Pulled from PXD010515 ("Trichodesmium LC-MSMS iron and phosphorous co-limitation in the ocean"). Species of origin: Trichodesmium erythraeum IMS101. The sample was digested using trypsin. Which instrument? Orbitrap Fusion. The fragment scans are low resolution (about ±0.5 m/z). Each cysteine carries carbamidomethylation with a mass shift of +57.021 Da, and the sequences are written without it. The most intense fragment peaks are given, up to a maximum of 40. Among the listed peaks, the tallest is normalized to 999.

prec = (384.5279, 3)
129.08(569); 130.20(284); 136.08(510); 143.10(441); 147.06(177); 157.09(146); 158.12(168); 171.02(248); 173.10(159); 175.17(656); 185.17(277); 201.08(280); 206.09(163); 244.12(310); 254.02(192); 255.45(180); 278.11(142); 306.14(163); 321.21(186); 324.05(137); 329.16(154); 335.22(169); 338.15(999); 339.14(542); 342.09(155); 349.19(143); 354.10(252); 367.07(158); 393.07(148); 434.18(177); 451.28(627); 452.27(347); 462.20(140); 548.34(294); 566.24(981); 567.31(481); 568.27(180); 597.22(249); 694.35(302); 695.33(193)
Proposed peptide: NDDIKDLYR
Confidence: 0.99
Lower-ranked matches: none
Mods: none; Calculated monoisotopic mass: 1150.5619 Da; Error: +0.0 ppm; Matched intensity: 43%; Protein match: Fungal lipase-type domain-containing protein (Tery_3825, Q10Y05); Protein positions: 515-523; Residues whose order the peaks leave open: N1-D2, D3-I4
Explained peaks: y1 +R (175.17) | y2 +Y (338.15) | y3 +L (451.28) | y4 +D (566.24) | y5 +K (694.35) | y7^2 +DI (462.20) | y1-H2O (157.09) | y3-NH3 (434.18) | b6-H2O^2 (342.09) | Y immonium (136.08) | y4 isotope (567.31)